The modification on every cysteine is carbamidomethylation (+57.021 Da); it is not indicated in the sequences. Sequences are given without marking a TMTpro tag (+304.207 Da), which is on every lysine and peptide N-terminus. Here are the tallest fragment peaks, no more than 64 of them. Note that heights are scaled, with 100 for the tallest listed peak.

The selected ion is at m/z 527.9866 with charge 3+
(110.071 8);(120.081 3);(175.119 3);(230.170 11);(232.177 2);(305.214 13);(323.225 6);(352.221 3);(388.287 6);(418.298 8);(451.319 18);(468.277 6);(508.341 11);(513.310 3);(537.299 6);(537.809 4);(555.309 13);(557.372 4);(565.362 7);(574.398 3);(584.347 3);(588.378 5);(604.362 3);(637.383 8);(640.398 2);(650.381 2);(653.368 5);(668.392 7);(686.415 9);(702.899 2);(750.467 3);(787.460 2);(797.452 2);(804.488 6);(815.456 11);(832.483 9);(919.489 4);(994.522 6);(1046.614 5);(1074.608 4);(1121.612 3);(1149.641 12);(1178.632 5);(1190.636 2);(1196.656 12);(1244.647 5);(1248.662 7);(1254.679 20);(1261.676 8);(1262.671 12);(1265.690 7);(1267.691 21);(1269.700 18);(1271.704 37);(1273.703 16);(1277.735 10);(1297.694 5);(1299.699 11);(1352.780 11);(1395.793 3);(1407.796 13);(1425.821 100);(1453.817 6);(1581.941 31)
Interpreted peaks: 305.214: intact tag, 352.221: b(3)++, 418.298: b(1), 451.319: y(1), 508.341: y(2), 537.809: b(6)++, 557.372: b(2)-NH3, 574.398: b(2), 637.383: y(3), 686.415: b(3)-NH3, 750.467: y(4), 804.488: a(4), 815.456: b(4)-NH3, 832.483: b(4), 1046.614: a(6), 1074.608: b(6), 1581.941: precursor
Assignment: LREEIEGK (prob. 99%)
Modified residues: only the fixed ones
Calculated mass: 1580.9383 Da
Error: -0.2 ppm
Matched intensity: 25%
Cleavages seen: 7 of 7
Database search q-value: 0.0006
From protein: Periostin (Postn, Q62009)
Position in protein: 124-131
Precursor neutral mass: 1580.938 Da

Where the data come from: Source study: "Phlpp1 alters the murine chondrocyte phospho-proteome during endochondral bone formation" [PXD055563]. The sample was prepared from Mus musculus. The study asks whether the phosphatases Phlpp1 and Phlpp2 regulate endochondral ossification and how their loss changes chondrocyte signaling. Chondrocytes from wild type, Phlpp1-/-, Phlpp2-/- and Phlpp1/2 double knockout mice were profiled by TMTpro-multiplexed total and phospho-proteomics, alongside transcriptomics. Proteins were digested with trypsin. Which instrument? Orbitrap Fusion Lumos.